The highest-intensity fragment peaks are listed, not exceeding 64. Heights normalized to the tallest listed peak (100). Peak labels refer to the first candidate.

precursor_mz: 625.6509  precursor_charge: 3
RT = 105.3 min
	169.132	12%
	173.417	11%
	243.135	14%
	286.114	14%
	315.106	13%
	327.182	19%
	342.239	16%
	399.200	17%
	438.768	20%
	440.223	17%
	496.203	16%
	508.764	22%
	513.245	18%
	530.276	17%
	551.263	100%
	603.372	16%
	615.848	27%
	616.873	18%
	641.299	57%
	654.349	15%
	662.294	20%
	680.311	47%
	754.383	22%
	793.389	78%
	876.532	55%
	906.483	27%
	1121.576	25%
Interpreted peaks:
| m/z | ion |
|---|---|
| 551.263 | y4 |
| 680.311 | y5 +E |
| 793.389 | y6 +L |
| 906.483 | y7 +I |
| 1121.576 | y9 +SQ |
| 286.114 | b2 +(+57.02)-NN |
| 399.200 | b3 +I |
| 513.245 | b4 +N |
| 641.299 | b5 +Q |
| 754.383 | b6 +I |
| 662.294 | y5-H2O |
| 508.764 | y8-H2O++ |
| 243.135 | int(LE) |
Best hit: (+57.02)-NNINQISQILEPC(+57.02)FK (confidence 75%)

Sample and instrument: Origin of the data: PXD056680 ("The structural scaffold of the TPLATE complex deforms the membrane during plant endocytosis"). Taxonomy: Arabidopsis thaliana. Proteolysis: trypsin.